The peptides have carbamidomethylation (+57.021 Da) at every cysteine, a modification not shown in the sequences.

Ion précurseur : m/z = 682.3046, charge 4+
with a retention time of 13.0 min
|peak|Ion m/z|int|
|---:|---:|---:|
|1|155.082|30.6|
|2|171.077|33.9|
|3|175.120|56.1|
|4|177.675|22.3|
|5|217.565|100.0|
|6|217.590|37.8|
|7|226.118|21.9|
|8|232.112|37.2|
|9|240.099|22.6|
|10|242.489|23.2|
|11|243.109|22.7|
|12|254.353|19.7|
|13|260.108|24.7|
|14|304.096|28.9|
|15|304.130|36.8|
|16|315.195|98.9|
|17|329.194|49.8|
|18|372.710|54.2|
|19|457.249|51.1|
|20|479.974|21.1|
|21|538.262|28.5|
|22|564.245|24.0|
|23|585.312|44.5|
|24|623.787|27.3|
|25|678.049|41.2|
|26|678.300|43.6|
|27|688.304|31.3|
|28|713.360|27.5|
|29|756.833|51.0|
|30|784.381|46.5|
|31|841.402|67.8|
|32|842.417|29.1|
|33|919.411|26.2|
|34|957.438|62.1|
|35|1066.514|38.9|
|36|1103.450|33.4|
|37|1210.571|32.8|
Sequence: RTAQQQEDQEHEEEEDDQAVRR
Match probability: 99%
Mods: none | Formula: C106H168N38O47 | Calculated monoisotopic mass: 2725.1924 Da | Mass error: -1.1 ppm | Matched intensity: 46%
Peak identities: y1 = 175.120 | y5^2 = 315.195 | y6^2 = 372.710 | y10^2 = 623.787 | y11^2 = 688.304 | y12^2 = 756.833 | b3 = 329.194 | b4 = 457.249 | b5 = 585.312 | b6 = 713.360 | b7 = 842.417 | b8 = 957.438 | prec-NH3^4 = 678.049 | prec-NH3^4+i = 678.300

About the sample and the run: Sample from Bos taurus. Frozen pituitary tissue was bead-homogenised and the protein extracted, then digested with the PreOmics iST kit. Label-free LC-MS/MS used an M-Class UPLC coupled to a Q Exactive HF-X in random order. Proteins were quantified with MaxQuant. Sample conditions: material: anterior pituitary; time: 21 weeks of age. Protein digestion was performed with trypsin. Frag. method: HCD.